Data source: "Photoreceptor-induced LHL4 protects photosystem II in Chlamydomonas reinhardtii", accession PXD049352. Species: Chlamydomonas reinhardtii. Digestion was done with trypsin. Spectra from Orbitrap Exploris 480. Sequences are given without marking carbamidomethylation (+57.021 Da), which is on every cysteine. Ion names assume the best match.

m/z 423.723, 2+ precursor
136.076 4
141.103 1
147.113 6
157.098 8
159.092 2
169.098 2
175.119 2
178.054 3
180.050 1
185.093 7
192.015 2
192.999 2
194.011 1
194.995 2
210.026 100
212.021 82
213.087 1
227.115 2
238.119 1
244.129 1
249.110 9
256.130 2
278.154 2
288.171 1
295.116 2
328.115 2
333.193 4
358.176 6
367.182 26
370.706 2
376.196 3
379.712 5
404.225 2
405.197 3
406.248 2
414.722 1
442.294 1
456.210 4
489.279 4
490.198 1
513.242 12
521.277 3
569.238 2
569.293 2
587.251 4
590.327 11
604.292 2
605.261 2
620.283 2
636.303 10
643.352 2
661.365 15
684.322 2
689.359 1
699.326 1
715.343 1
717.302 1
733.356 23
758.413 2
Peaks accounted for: 367.182 y6²⁺, 733.356 y6, 636.303 y5, 358.176 y6-H2O²⁺, 147.113 y1, 521.277 y4, 278.154 y2, 569.293 b5, 406.248 y3, 414.722 precursor-H2O²⁺, 715.343 y6-H2O
Top candidate: IPDDKMK - secure
Cleavages seen: 6 of 6
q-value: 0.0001
Protein match: Geranylgeranyl diphosphate reductase, chloroplastic (CHLRE_01g050950v5, A8HNE8)
Observed mass: 845.431 Da